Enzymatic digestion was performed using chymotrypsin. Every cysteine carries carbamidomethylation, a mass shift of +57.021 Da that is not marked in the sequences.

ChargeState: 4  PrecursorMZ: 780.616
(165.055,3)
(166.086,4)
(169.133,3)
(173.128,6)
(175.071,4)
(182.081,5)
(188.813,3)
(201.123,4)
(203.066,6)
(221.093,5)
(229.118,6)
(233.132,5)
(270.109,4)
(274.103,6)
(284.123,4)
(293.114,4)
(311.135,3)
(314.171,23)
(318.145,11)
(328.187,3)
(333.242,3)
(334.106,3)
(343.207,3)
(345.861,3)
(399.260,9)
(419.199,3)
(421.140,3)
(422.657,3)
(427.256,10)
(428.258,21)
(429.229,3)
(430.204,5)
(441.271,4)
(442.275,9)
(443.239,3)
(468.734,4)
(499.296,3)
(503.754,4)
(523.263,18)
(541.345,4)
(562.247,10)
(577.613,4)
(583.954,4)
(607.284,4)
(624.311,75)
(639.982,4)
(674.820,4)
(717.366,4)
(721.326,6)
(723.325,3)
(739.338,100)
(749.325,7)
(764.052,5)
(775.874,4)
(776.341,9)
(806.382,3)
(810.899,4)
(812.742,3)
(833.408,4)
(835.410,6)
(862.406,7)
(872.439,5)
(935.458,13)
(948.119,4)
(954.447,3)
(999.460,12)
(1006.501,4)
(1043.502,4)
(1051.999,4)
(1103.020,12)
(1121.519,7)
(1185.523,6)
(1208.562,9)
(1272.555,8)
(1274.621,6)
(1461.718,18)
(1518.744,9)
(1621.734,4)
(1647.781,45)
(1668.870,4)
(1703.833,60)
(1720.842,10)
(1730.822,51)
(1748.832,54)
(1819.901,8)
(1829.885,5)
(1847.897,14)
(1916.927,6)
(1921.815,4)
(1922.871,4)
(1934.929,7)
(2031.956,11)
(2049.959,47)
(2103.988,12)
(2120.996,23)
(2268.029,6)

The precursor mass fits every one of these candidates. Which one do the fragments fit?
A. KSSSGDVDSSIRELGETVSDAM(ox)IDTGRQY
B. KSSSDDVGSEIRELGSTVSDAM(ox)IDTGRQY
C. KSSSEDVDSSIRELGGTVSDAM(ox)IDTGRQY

A - KSSSGDVDSSIRELGETVSDAM(ox)IDTGRQY. b and y ions with a match: 19 for A, 15 for B and 14 for C.

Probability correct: 99%
Fragment ions: y1 182.08, y4 523.26, y5 624.31, y6 739.34, y8 999.46, y10 1185.52, y11 1272.56, b6 562.25, b8 776.34, b13 2+ 674.82, b14 1461.72, b15 1518.74, b16 1647.78, b17 1748.83, b18 1847.90, b19 1934.93, b20 2049.96, b21 2121.00, b22 2268.03, y2-NH3 293.11, y5-NH3 607.28, y6-H2O 721.33, y8-CH4SO 935.46, y9-CH4SO 1006.50, y10-CH4SO 1121.52, y11-CH4SO 1208.56, b17-H2O 1730.82, b18-H2O 1829.89, b19-H2O 1916.93, b20-H2O 2031.96, b21-NH3 2103.99, b21-H2O 2+ 1052.00, a17 1720.84, a18 1819.90, internal SI-CO 173.13, internal SS 175.07, internal SI 201.12, internal DS 203.07, internal ID 229.12, internal SDA 274.10, internal DAM(ox) 334.11, internal SDAM(ox) 421.14, internal DTGR 430.20, internal TGRQ 443.24